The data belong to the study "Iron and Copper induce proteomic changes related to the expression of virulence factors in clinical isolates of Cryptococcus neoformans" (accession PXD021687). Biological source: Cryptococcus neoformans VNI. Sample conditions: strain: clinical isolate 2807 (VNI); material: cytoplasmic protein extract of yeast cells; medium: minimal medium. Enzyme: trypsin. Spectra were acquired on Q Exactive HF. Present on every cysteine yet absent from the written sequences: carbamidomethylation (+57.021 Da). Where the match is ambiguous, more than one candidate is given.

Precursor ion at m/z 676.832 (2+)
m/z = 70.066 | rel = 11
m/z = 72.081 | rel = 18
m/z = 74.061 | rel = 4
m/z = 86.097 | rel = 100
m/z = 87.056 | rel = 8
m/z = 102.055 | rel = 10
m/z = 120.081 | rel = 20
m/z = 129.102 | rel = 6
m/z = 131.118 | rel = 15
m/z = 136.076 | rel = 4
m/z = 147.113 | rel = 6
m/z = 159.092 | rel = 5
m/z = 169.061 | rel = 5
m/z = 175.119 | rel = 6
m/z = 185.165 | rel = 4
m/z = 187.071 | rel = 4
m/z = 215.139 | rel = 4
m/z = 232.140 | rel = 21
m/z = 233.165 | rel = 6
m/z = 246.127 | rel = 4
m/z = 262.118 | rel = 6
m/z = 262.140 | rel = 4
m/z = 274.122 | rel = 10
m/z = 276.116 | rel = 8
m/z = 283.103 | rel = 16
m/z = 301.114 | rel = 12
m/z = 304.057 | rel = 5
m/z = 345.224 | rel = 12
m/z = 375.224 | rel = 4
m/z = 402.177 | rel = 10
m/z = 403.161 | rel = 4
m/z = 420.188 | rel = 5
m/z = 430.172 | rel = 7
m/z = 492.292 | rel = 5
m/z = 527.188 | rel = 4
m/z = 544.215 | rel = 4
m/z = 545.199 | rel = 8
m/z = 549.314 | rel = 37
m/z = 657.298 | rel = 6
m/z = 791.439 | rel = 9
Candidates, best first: {"EGNFNLEGFLGR": "99%"}
PTMs: none | Elemental formula: C60H89N17O19 | Theoretical neutral mass: 1351.6521 Da | Matched intensity: 68% | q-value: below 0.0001 | Protein: D-lactate dehydrogenase (CNAG_00832, J9VFV7) | Neutral mass: 1351.649 Da
Peaks accounted for:
* 175.119 = y1
* 232.140 = y2
* 345.224 = y3
* 492.292 = y4
* 549.314 = y5
* 791.439 = y7
* 187.071 = b2
* 301.114 = b3
* 169.061 = b2-H2O
* 283.103 = b3-H2O
* 430.172 = b4-H2O
* 544.215 = b5-H2O
* 545.199 = b5-NH3
* 657.298 = b6-H2O
* 102.055 = a1
* 262.118 = NF internal
* 86.097 = L/I immonium
* 87.056 = N immonium
* 120.081 = F immonium